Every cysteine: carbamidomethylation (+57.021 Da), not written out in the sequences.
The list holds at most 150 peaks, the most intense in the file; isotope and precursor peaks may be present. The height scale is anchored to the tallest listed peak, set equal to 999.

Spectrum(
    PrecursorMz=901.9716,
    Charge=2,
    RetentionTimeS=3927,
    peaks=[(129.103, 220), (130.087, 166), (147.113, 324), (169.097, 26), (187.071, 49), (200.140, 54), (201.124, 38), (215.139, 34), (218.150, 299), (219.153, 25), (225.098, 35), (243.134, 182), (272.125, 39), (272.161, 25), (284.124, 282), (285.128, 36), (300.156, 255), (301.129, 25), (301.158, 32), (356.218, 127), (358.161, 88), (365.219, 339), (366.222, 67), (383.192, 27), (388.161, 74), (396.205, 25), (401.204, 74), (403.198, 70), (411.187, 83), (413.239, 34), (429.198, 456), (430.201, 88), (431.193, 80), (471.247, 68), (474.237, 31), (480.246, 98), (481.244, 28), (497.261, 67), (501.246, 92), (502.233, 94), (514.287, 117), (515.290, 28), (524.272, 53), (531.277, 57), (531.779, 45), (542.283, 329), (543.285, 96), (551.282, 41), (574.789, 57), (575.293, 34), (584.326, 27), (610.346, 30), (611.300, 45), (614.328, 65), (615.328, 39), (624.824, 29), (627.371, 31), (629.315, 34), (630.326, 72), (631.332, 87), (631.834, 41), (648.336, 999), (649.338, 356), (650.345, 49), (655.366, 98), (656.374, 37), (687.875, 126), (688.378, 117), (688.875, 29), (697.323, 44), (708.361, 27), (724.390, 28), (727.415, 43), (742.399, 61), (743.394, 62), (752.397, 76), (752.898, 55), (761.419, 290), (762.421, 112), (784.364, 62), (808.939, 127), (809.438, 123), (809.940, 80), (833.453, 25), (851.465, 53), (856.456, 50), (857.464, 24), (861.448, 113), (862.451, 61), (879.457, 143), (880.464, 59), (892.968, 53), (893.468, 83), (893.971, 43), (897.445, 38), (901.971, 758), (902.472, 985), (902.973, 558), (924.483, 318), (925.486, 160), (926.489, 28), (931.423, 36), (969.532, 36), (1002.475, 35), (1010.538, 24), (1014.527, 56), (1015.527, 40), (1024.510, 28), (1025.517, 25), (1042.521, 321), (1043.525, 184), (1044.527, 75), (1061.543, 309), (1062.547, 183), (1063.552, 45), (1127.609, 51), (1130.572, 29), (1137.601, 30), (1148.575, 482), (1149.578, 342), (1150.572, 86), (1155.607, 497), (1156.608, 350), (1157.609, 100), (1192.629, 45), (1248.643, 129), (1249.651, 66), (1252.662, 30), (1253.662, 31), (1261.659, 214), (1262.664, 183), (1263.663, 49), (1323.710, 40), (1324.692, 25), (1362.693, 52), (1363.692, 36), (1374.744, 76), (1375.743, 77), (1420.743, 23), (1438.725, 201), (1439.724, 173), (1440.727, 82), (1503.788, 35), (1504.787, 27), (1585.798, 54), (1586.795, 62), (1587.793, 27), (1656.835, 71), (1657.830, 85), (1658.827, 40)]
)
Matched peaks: 147.113 y_1+, 218.150 y_2+, 365.219 y_3+, 480.246 y_4+, 551.282 y_5+, 648.336 y_6+, 761.419 y_7+, 924.483 y_8+, 1061.543 y_9+, 531.277 y_9++, 1148.575 y_10+, 574.789 y_10++, 1261.659 y_11+, 631.332 y_11++, 1374.744 y_12+, 687.875 y_12++, 1503.788 y_13+, 752.397 y_13++, 808.939 y_14++, 187.071 b_2+, 300.156 b_3+, 429.198 b_4+, 542.283 b_5+, 655.366 b_6+, 742.399 b_7+, 879.457 b_8+, 1042.521 b_9+, 1155.607 b_10+, 1252.662 b_11+, 1438.725 b_13+, 1585.798 b_14+, 1656.835 b_15+, 129.103 y_1-H2O+, 130.087 y_1-NH3+, 200.140 y_2-H2O+, 201.124 y_2-NH3+, 630.326 y_6-H2O+, 1130.572 y_10-H2O+, 411.187 b_4-H2O+, 524.272 b_5-H2O+, 724.390 b_7-H2O+, 861.448 b_8-H2O+, 1024.510 b_9-H2O+, 1137.601 b_10-H2O+, 272.161 a_3+, 401.204 a_4+, 514.287 a_5+, 627.371 a_6+, 851.465 a_8+, 1014.527 a_9+, 1127.609 a_10+, 892.968 prec-H2O++, 901.971 prec++, 169.097 internal-PA, 215.139 internal-LE-CO, 225.098 internal-SH, 243.134 internal-LE, 284.124 internal-PAD, 301.129 internal-HY, 356.218 internal-LEL, 358.161 internal-DLE, 388.161 internal-SHY, 431.193 internal-PADF, 471.247 internal-DLEL, 501.246 internal-LSHY, 502.233 internal-PADFA, 219.153 y_2+ iso1, 285.128 internal-PAD iso1, 301.158 b_3+ iso1, 366.222 y_3+ iso1, 430.201 b_4+ iso1, 481.244 y_4+ iso1, 515.290 a_5+ iso1, 531.779 y_9++ iso1, 543.285 b_5+ iso1, 575.293 y_10++ iso1, 631.834 y_11++ iso1, 649.338 y_6+ iso1, 650.345 y_6+ iso2, 656.374 b_6+ iso1, 688.378 y_12++ iso1, 688.875 y_12++ iso2, 752.898 y_13++ iso1, 762.421 y_7+ iso1, 809.438 y_14++ iso1, 809.940 y_14++ iso2, 862.451 b_8-H2O+ iso1, 880.464 b_8+ iso1, 893.468 prec-H2O++ iso1, 893.971 prec-H2O++ iso2, 902.472 prec++ iso1, 902.973 prec++ iso2, 925.486 y_8+ iso1, 926.489 y_8+ iso2, 1015.527 a_9+ iso1, 1025.517 b_9-H2O+ iso1, 1043.525 b_9+ iso1, 1044.527 b_9+ iso2, 1062.547 y_9+ iso1, 1063.552 y_9+ iso2, 1149.578 y_10+ iso1, 1150.572 y_10+ iso2, 1156.608 b_10+ iso1, 1157.609 b_10+ iso2, 1253.662 b_11+ iso1, 1262.664 y_11+ iso1, 1263.663 y_11+ iso2, 1375.743 y_12+ iso1, 1439.724 b_13+ iso1, 1440.727 b_13+ iso2, 1504.787 y_13+ iso1, 1586.795 b_14+ iso1, 1587.793 b_14+ iso2, 1657.830 b_15+ iso1, 1658.827 b_15+ iso2
Sequences that fit: {"ADLELLSHYLPADFAK": 0.99}
Modified residues: none | Calculated mass: 1801.9251 Da | Precursor error: +2.0 ppm | Matched intensity: 91% | Backbone bonds with an ion: 14 of 15 | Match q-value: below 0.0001 | Protein's organism: Photorhabdus laumondii | Measured neutral mass: 1801.929 Da | Order taken from the database: A1-D2

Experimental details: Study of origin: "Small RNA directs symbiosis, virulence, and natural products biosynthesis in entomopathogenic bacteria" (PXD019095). Species sampled: Photorhabdus laumondii. The digest was prepared with trypsin. Measured on Q Exactive.